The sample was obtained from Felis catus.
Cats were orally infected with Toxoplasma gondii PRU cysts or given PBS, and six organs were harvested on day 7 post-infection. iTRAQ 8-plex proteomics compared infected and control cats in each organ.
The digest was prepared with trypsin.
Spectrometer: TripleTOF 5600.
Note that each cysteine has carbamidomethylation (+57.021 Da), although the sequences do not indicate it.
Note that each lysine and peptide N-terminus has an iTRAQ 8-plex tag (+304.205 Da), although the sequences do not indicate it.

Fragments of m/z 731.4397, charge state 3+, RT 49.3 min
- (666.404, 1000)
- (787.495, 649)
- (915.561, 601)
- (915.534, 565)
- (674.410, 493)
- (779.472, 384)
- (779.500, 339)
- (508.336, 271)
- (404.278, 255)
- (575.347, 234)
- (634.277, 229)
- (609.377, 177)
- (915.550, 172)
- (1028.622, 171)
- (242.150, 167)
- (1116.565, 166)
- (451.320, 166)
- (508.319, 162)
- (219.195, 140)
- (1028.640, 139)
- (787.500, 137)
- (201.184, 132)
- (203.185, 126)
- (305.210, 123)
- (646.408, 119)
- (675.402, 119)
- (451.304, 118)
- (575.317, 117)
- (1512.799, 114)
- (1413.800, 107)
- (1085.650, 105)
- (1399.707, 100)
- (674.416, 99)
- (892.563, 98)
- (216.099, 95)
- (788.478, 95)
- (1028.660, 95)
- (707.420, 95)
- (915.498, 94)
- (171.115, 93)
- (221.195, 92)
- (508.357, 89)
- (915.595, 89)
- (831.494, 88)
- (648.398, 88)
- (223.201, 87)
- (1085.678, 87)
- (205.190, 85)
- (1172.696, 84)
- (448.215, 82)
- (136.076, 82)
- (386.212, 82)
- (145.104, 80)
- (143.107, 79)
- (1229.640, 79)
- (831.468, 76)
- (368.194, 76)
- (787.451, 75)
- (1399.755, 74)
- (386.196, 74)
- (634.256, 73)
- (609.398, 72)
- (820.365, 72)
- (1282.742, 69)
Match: VGNVLQLGSQLIGTGK
Assignment confidence: 0.99
Other possibilities: -
Formula: C83[13C]14H170N26[15N]2O28; Monoisotopic mass: 2191.3150 Da; Explained intensity: 37%; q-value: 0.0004; Organism: Felis catus
Annotated peaks: 216.099: internal GTG; 404.278: b(1); 451.320: y(1); 508.336: y(2); 575.347: b(3); 609.377: y(3); 648.398: y(4)-H2O; 666.404: y(4); 674.416: b(4); 779.500: y(5); 787.500: b(5); 892.563: y(6); 915.561: b(6); 1028.640: b(7); 1085.650: b(8); 1172.696: b(9); 1282.742: b(10)-H2O